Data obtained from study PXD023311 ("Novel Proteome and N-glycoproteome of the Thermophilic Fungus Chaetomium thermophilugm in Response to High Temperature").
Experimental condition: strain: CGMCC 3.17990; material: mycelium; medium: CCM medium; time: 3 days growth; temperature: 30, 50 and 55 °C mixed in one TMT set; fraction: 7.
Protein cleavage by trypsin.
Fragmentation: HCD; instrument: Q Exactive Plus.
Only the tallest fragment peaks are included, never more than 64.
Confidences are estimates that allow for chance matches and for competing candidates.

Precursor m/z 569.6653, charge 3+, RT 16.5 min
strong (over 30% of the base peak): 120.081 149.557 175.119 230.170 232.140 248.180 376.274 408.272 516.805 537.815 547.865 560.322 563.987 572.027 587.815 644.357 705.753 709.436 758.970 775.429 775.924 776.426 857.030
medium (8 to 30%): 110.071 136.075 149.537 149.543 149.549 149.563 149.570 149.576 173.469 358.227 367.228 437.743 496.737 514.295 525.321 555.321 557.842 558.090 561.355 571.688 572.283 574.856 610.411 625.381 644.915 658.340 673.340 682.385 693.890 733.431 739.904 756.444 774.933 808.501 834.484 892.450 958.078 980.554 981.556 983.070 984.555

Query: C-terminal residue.
Arginine, i.e. R.

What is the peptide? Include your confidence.
[TMT6plex]-K[TMT6plex]LDAYVTPEGR
Estimated probability: 0.99

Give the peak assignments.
{"y1": 175.119, "y2": 232.140, "y8": 892.450, "b3++": 408.272, "b5++": 525.321, "b6++": 574.856, "b7++": 625.381, "b5-NH3++": 516.805, "parent-NH3+++": 563.987, "imm(Y)": 136.075, "tag ion": 230.170}